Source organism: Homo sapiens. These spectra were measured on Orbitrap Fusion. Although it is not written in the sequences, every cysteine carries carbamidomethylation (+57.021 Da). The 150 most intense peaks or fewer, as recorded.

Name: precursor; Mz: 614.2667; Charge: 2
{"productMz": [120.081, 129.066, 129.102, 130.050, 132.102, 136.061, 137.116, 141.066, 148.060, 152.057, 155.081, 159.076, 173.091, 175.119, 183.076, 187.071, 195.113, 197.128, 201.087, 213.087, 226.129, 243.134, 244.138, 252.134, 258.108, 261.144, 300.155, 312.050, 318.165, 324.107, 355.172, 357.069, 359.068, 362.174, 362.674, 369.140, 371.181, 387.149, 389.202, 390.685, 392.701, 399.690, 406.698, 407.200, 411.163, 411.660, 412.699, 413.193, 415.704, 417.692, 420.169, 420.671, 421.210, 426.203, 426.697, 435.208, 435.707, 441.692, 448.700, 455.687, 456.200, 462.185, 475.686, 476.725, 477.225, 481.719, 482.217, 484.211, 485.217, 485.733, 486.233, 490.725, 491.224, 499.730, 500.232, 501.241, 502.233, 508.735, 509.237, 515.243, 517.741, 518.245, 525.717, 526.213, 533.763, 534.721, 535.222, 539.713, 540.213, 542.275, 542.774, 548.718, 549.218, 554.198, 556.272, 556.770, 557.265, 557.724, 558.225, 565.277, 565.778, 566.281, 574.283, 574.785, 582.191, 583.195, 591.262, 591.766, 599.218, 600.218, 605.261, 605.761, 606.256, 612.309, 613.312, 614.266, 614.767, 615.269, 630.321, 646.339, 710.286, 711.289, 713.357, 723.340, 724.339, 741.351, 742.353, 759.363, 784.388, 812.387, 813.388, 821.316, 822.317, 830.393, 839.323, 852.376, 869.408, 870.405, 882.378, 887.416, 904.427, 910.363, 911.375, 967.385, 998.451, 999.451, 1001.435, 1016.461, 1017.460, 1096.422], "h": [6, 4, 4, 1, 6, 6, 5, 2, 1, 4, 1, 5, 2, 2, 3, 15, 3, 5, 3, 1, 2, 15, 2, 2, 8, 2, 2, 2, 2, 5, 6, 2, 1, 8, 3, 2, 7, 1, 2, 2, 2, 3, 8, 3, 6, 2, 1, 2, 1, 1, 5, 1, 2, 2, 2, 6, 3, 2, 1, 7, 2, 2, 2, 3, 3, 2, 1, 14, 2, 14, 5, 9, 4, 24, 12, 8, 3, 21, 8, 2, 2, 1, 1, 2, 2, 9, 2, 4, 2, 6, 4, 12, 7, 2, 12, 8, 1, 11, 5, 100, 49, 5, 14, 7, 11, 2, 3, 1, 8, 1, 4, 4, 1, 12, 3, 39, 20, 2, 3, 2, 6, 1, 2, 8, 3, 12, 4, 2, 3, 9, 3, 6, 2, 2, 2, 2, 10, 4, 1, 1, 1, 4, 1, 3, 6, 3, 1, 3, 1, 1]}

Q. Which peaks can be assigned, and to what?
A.
- AG internal, 129.066
- y1, 132.102
- GE-CO internal, 159.076
- EA-CO internal, 173.091
- EA-H2O internal, 183.076
- GE internal, 187.071
- EA internal, 201.087
- b2-H3PO4, 226.129
- y2-H2O, 243.134
- y2-H2O iso1, 244.138
- EAG internal, 258.108
- y2, 261.144
- y3-H2O, 300.155
- y3, 318.165
- b2, 324.107
- b3-H3PO4, 355.172
- EAGE internal, 387.149
- y4, 389.202
- b7-H3PO4^2+, 406.698
- b7-H3PO4^2+ iso1, 407.200
- b6-H2O^2+, 411.163
- b6-H2O^2+ iso1, 411.660
- b6^2+, 420.169
- b6^2+ iso1, 420.671
- b8-H3PO4^2+, 435.208
- b8-H3PO4^2+ iso1, 435.707
- b7^2+, 455.687
- b8-NH3^2+, 475.686
- b9-H3PO4^2+, 499.730
- b9-H3PO4^2+ iso1, 500.232
- b9-H2O^2+, 539.713
- b9-H2O^2+ iso1, 540.213
- b9^2+, 548.718
- b9^2+ iso1, 549.218
- a4, 554.198
- prec-H3PO4^2+, 565.277
- prec-H3PO4^2+ iso1, 565.778
- prec-H3PO4^2+ iso2, 566.281
- b4, 582.191
- b4 iso1, 583.195
- prec-H2O^2+, 605.261
- prec-H2O^2+ iso1, 605.761
- prec-H2O^2+ iso2, 606.256
- b5-H3PO4, 612.309
- b5-H3PO4 iso1, 613.312
- prec^2+, 614.266
- prec^2+ iso1, 614.767
- prec^2+ iso2, 615.269
- y6, 646.339
- b5, 710.286
- b5 iso1, 711.289
- b6-H3PO4, 741.351
- b6-H3PO4 iso1, 742.353
- b7-H3PO4, 812.387
- b7-H3PO4 iso1, 813.388
- b6-H2O, 821.316
- b6-H2O iso1, 822.317
- b6, 839.323
- b8-H3PO4, 869.408
- b8-H3PO4 iso1, 870.405
- a7, 882.378
- y8, 904.427
- b7, 910.363
- b7 iso1, 911.375
- b8, 967.385
- b9-H3PO4, 998.451
- b9-H3PO4 iso1, 999.451
- b9, 1096.422

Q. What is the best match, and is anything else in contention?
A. RS[+79.9663]EEKEAGEI
Probability: 0.99
Other candidates: nothing close